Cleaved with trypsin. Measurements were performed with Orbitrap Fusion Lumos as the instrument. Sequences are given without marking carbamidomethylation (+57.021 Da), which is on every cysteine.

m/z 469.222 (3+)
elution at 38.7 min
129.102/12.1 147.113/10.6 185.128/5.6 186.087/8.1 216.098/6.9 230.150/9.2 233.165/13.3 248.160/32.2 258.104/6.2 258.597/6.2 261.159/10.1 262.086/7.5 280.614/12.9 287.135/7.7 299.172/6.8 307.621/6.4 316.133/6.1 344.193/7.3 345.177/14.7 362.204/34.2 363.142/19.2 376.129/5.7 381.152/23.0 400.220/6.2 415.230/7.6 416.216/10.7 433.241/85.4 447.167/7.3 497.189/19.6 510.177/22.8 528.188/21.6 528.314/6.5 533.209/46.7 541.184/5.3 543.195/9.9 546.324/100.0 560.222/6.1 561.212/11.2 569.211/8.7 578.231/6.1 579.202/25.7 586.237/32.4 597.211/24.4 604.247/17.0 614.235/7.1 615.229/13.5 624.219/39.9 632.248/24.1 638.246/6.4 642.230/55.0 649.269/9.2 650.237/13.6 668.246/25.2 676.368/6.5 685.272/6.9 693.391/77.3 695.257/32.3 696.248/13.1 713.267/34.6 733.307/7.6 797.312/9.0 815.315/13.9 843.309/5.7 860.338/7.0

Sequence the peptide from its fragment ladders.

Neutral precursor mass: 1404.644 Da, from m/z 469.222 at charge 3+.

y ladder from the C-terminus, baseline water + proton = 19.018:
y1 147.113: +128.095 = K
y2 248.160: +101.047 = T
y3 362.204: +114.044 = N
y4 433.241: +71.037 = A
y5 546.324: +113.083 = L/I
y6 693.391: +147.067 = F
Intact peptide (MH+) less the final y ion: 712.26 = a stretch that the mass alone does not identify

From a start of one proton (1.007), the b ions read from the N-terminal end:
b? 381.152: +380.145 = a stretch that the mass alone does not identify
b? 528.188: +147.036 = M(+15.99)
b? 642.230: +114.042 = N
b? 713.267: +71.037 = A
b? 860.338: +147.071 = F

From these steps alone: <gap 380.145>M(ox)NAFLANTK. Leu and Ile weigh the same, so both are written L.

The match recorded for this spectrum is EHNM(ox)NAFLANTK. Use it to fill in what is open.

EHN weighs 380.144, for the gap of 380.145.
The peptide's calculated mass is 1404.646 Da.

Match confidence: secure
Fragment annotation:
- 129.102: y(1)-H2O
- 147.113: y(1)
- 185.128: int LA
- 186.087: int NA
- 216.098: int NT
- 230.150: y(2)-H2O
- 233.165: int FL-CO
- 248.160: y(2)
- 261.159: int FL
- 262.086: int NM(ox)
- 287.135: int ANT
- 299.172: int LAN
- 344.193: y(3)-H2O
- 345.177: y(3)-NH3
- 362.204: y(3)
- 363.142: b(3)-H2O
- 376.129: int NM(ox)N
- 381.152: b(3)
- 400.220: int LANT
- 415.230: y(4)-H2O
- 416.216: y(4)-NH3
- 433.241: y(4)
- 447.167: int NM(ox)NA
- 510.177: b(4)-H2O
- 528.188: b(4)
- 528.314: y(5)-H2O
- 546.324: y(5)
- 578.231: b(5)-CH4SO
- 614.235: a(5)
- 624.219: b(5)-H2O
- 642.230: b(5)
- 649.269: b(6)-CH4SO
- 676.368: y(6)-NH3
- 685.272: a(6)
- 693.391: y(6)
- 695.257: b(6)-H2O
- 696.248: b(6)-NH3
- 713.267: b(6)
- 843.309: b(7)-NH3
- 860.338: b(7)